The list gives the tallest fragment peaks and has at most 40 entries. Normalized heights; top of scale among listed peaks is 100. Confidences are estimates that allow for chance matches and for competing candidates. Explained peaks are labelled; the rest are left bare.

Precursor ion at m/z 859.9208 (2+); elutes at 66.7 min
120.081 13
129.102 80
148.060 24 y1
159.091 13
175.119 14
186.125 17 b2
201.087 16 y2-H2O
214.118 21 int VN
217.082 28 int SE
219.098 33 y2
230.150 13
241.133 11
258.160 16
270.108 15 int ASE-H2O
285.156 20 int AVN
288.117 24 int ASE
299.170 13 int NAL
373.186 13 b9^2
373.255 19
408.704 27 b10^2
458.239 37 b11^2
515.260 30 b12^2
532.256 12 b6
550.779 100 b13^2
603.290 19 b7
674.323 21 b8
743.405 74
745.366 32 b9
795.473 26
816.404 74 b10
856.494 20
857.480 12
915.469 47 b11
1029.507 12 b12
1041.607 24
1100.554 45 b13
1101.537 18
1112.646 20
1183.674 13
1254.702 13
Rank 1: KGGSAMAAAAVNALASEAE
Probability correct: 99%
Not ruled out: none
PTMs: none; Elemental formula: C70H119N21O27S; Theoretical neutral mass: 1717.8305 Da; Bonds covered: 11 of 18; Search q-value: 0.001; Neutral mass: 1717.827 Da; Order taken from the database: K1-G2, G3-M6, L14-E17

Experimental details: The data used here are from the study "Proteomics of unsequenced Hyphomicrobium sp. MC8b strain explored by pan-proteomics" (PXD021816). Sampled organism(s): Hyphomicrobium sp. MC8b. Experimental condition: strain: MC8b; material: cells; medium: mineral minimal medium; time: exponential phase; genome: PRJEB40967. Digestion was done with trypsin. Recorded on Q Exactive HF.